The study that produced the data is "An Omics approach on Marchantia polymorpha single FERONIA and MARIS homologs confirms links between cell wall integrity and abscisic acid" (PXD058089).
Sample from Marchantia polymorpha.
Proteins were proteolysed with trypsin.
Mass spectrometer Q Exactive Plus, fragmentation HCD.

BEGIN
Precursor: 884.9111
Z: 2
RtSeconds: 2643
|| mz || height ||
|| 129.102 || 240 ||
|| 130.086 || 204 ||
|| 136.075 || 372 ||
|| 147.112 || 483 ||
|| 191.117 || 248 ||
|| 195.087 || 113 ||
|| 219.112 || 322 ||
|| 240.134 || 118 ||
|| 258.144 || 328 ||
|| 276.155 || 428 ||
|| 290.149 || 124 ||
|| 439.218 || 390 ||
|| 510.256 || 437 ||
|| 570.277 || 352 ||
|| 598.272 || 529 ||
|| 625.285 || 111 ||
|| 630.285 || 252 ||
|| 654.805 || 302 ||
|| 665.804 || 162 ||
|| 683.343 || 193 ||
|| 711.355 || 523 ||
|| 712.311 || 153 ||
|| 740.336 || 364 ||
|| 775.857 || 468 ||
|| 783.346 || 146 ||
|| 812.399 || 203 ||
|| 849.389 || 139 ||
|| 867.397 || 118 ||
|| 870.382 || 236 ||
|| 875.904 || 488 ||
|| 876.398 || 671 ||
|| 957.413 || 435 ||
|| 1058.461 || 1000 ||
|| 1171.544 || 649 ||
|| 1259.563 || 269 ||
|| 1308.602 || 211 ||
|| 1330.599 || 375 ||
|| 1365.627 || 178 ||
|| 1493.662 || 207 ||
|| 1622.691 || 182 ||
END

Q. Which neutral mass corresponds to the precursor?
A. The value is 1767.808 Da, the product of (m/z − 1.00728) and 2.

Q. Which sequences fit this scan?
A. AFANGHLTSSASDAYEK
Match confidence: 99%
Competing matches: none found

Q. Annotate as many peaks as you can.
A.
y1-H2O 129.102
y1-NH3 130.086
Y immonium 136.075
y1 147.112
a2 191.117
int. GH 195.087
b2 219.112
y2-H2O 258.144
y2 276.155
b3 290.149
y3 439.218
y4 510.256
a6 570.277
b6 598.272
y5 625.285
b13^2 630.285
y12^2 654.805
b14^2 665.804
b7 711.355
y6 712.311
y14^2 740.336
y15^2 775.857
y7 783.346
b8 812.399
y16^2 849.389
y8 870.382
prec-H2O^2 875.904
prec-NH3^2 876.398
y9 957.413
y10 1058.461
y11 1171.544
b13 1259.563
y12 1308.602
b14 1330.599
y13 1365.627
b15 1493.662
b16 1622.691

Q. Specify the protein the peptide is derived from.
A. Coatomer subunit gamma (AXG93_2839s1150, A0A176VDS9), residues 613 to 629.